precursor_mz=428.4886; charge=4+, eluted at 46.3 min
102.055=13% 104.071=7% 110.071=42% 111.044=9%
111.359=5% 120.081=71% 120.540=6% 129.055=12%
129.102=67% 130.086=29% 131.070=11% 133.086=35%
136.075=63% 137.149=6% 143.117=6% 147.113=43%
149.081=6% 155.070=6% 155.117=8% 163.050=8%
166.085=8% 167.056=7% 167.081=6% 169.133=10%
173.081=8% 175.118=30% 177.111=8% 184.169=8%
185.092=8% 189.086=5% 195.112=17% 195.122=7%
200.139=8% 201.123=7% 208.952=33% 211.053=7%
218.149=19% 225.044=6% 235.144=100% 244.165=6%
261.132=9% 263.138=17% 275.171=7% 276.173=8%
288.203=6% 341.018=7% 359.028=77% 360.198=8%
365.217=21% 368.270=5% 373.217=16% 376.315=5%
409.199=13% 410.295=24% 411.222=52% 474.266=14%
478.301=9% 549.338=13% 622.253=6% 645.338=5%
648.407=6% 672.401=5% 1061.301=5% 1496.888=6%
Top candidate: KLSEHFHPSVALFAK
Reliability: 0.90
Chemical formula: C81H123N21O20; Cleavages seen: 6 of 14; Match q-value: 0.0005; From protein: CCAAT/enhancer-binding protein zeta (Cebpz, P53569); Location: 719-733; Protein's organism: Mus musculus; Precursor neutral mass: 1709.925 Da; Residues whose order the peaks leave open: K1-S9
Interpreted peaks: 102.055 is imm. E | 110.071 is imm. H | 120.081 is imm. F | 129.102 is y1-H2O | 130.086 is y1-NH3 | 147.113 is y1 | 200.139 is y2-H2O | 201.123 is y2-NH3 | 218.149 is y2 | 275.171 is y5²⁺ | 365.217 is y3 | 478.301 is y4 | 549.338 is y5 | 648.407 is y6

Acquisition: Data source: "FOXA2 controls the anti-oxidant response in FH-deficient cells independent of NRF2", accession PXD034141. Sample organism: Mus musculus. Conditions of this sample: strain: Fh1fl/fl cell line; material: cells; genotype: wild type (Fh1 floxed); time: 48 hours culture; extract: RIME immunoprecipitation, on-bead tryptic digest. Proteolytic enzyme: trypsin. Instrument used: Q Exactive HF. Fragmentation used: HCD.